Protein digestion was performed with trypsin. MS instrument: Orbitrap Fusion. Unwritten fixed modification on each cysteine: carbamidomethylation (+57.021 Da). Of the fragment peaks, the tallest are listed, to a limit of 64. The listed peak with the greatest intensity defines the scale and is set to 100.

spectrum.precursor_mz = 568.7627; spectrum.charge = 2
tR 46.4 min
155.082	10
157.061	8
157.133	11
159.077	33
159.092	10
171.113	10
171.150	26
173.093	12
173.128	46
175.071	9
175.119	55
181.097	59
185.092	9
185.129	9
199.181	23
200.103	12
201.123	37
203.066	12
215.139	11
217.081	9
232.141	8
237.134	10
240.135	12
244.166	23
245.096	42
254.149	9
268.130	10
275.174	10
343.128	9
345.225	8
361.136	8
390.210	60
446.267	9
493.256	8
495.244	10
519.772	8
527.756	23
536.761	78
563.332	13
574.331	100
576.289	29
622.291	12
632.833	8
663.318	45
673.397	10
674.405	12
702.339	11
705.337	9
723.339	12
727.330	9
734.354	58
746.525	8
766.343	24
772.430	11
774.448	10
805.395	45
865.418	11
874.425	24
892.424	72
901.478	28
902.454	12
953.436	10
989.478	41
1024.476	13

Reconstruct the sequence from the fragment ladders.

The precursor's neutral mass is 1135.511 Da, given m/z 568.7627 and charge 2+.

The y series goes from the C-terminus, and its starting value is water plus a proton (19.018):
y1 175.119: +156.101 = R
y2 232.141: +57.022 = G
y4 390.210: +158.069 = a gap, perhaps A + S, or G + T
y5 576.289: +186.079 = W
y6 663.318: +87.029 = S
y7 734.354: +71.036 = A
y8 805.395: +71.041 = A
y9 892.424: +87.029 = S
y10 989.478: +97.054 = P
Delta (MH+ - last y): 147.04 = M(+15.99)

What the steps support is M[Oxidation]PSAASW<158.069>GR; they leave the rest open.

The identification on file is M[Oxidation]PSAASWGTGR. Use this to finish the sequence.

Gap 158.069 -> GT (158.069)
Total: 1135.508 Da calculated, 1135.511 Da from the precursor.

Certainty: firm
Peaks accounted for: W immonium 159.092, y1 175.119, b2-64 181.097, y2 232.141, b2 245.096, b3-64 268.130, y4 390.210, y10^2+ 495.244, precursor-64^2+ 536.761, y5 576.289, y6 663.318, y7 734.354, y8 805.395, y9 892.424, y10 989.478